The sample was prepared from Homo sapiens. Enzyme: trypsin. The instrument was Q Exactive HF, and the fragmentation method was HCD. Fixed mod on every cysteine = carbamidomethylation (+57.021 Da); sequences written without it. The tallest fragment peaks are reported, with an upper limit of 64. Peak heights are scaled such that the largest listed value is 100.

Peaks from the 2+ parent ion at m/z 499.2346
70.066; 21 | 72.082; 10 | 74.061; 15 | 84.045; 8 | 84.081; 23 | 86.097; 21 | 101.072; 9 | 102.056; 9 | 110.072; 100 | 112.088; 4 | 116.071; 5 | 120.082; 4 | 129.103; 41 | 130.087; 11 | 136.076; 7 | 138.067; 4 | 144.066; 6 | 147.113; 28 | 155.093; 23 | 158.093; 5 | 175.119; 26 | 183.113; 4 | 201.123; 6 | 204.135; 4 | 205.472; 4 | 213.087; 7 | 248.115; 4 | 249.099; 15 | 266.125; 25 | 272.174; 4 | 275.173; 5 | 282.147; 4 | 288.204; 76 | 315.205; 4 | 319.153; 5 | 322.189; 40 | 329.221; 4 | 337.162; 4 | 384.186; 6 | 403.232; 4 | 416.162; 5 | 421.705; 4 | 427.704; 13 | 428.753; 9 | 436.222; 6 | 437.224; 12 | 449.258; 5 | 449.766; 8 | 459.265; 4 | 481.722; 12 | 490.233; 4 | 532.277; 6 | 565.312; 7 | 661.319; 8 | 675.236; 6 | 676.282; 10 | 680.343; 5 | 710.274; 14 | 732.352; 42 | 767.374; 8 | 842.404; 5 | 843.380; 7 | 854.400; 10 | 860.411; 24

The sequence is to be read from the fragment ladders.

The precursor m/z of 499.2346 at charge 2+ translates to a neutral mass of 996.455 Da.

y ions, from the C-terminus, starting at water plus a proton (19.018):
y1 175.119: +156.101 = R
y2 288.204: +113.085 = L/I
y3 403.232: +115.028 = D
y4 532.277: +129.045 = E
y5 661.319: +129.042 = E
y6 732.352: +71.033 = A
y7 860.411: +128.059 = Q
Gap from the last y ion to MH+: 137.05 = H

The b series is read from the N-terminus and starts from a proton (1.007):
b2 266.125: +265.118 = perhaps H + Q (order unknown)
b3 337.162: +71.037 = A
b? 710.274: +373.112 = residues not identified by this step
Final b -> MH+ less water: 269.18 = perhaps L/I + R (order unknown)

The peptide comes out as HQAEEDLR, calculated mass 996.462 Da. Caveat: nothing in these steps tells L from I.

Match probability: 0.90
Assignments: [(84.045, "immonium E-H2O"), (86.097, "immonium L/I"), (101.072, "immonium Q"), (102.056, "immonium E"), (110.072, "immonium H"), (112.088, "immonium R-NH3"), (158.093, "y1-NH3"), (175.119, "y1"), (248.115, "b2-H2O"), (249.099, "b2-NH3"), (266.125, "b2"), (288.204, "y2"), (319.153, "b3-H2O"), (337.162, "b3"), (403.232, "y3"), (421.705, "y7-H2O^2"), (490.233, "precursor-H2O^2"), (532.277, "y4"), (661.319, "y5"), (710.274, "b6"), (732.352, "y6"), (842.404, "y7-H2O"), (843.380, "y7-NH3"), (860.411, "y7")]